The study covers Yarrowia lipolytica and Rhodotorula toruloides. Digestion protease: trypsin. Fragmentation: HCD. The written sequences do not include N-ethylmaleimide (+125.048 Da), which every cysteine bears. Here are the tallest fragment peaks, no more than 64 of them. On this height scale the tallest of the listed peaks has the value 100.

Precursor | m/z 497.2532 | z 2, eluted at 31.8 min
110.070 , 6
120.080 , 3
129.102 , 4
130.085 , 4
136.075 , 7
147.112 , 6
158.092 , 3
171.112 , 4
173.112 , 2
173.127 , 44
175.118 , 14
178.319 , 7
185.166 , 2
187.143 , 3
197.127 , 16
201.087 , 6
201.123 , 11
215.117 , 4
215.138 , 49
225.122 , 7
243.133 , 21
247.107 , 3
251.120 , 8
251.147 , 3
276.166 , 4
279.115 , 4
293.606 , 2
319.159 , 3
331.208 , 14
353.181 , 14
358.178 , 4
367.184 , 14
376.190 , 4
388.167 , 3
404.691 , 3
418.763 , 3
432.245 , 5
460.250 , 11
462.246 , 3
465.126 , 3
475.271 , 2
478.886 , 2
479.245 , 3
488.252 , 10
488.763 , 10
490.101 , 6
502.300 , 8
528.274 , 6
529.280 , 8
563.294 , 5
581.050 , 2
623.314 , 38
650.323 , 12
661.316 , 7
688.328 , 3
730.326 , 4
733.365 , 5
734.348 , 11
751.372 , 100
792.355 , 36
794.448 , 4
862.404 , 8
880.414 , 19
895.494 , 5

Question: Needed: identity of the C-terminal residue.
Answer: It is arginine (R).

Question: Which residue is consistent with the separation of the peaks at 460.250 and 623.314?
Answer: Gap: 163.064 | Match: tyrosine (Y) | Residue mass: 163.063

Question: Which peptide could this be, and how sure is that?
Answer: EIQYEGVR [95%]

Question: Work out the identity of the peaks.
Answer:
- y1+ +R, 175.118
- y3+ +GV, 331.208
- y4+ +E, 460.250
- y5+ +Y, 623.314
- y6+ +Q, 751.372
- y6++, 376.190
- b2+ +EI, 243.133
- y1-NH3+, 158.092
- y6-H2O+, 733.365
- y6-NH3+, 734.348
- y6-H2O++, 367.184
- b2-H2O+, 225.122
- b3-H2O+, 353.181
- a2+, 215.138
- precursor-H2O++, 488.252
- imm Y, 136.075